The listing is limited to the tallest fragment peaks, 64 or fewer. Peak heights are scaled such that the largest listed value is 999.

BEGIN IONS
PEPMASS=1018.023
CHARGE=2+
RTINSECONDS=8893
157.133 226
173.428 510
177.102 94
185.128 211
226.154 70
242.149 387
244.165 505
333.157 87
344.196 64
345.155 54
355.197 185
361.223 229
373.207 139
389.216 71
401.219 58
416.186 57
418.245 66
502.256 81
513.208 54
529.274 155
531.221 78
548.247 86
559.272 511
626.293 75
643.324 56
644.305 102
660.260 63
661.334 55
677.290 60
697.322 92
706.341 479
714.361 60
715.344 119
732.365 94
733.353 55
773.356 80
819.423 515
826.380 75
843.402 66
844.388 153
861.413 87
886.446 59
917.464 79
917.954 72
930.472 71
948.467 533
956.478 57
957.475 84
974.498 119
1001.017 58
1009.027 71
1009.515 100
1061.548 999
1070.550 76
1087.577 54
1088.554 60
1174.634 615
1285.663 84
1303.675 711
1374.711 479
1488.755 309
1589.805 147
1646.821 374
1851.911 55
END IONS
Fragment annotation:
ion	m/z
y2 +PK	244.165
y3 +E	373.207
y4 +E	502.256
y5 +G	559.272
y6 +F	706.341
y7 +L	819.423
y8 +E	948.467
y9 +L	1061.548
y10 +I	1174.634
y11 +E	1303.675
y12 +A	1374.711
y13 +N	1488.755
y14 +T	1589.805
y15 +G	1646.821
b2 +AL	185.128
b3 +G	242.149
b4 +F	389.216
b7 +GTN	661.334
b8 +A	732.365
b9 +E	861.413
b10 +I	974.498
b11 +L	1087.577
y2-H2O	226.154
y3-H2O	355.197
y11-H2O	1285.663
b6-H2O	529.274
b7-H2O	643.324
b7-NH3	644.305
b8-H2O	714.361
b8-NH3	715.344
b9-H2O	843.402
b9-NH3	844.388
b10-H2O	956.478
b10-NH3	957.475
b11-NH3	1070.550
a2	157.133
a4	361.223
p-H2O^2	1009.027
p-NH3^2	1009.515
What it could be:
1. ALGFGTNAEILELFGEEPK (99%)
Formula: C93H143N21O30; Calculated monoisotopic mass: 2034.0310 Da; Intensity explained: 81%; Backbone bonds with an ion: 16 of 18; Observed mass: 2034.031 Da; Residues whose order the peaks leave open: A1-L2, P18-K19

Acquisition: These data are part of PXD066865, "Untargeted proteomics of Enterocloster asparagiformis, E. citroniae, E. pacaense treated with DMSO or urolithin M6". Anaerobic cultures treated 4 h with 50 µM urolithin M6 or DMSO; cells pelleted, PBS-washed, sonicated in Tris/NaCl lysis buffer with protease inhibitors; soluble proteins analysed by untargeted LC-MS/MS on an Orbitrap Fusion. Proteolysis: trypsin. Mass spectrometer: Orbitrap Fusion.